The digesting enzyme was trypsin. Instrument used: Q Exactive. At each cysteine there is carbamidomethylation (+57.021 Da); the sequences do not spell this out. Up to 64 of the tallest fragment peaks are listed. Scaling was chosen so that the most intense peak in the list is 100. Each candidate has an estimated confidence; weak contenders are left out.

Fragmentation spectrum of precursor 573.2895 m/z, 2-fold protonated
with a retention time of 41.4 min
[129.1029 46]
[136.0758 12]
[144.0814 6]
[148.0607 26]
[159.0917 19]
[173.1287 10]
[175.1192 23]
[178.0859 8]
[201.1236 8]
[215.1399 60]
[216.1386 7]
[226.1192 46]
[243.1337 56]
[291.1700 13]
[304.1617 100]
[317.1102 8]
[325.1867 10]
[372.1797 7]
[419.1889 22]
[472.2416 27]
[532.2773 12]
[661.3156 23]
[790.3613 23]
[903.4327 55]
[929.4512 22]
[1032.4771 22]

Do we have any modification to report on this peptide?
Yes, specifically deamidation on N7.

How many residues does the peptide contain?
9 residues.

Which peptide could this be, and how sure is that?
IELEEIN[+0.9840]ER (99%)

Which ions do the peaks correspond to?
175.12 y1; 304.16 y2; 419.19 y3; 532.28 y4; 661.32 y5; 790.36 y6; 903.43 y7; 1032.48 y8; 243.13 b2; 215.14 a2; 372.18 int. ELE

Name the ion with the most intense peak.
The peak at m/z 304.1617 is assigned to y2, which represents the last 2 residues (ER), charge 1+.

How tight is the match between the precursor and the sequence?
Computed m/z 573.2879, giving +2.8 ppm error.

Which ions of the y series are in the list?
y1, y2, y3, y4, y5, y6, y7 and y8.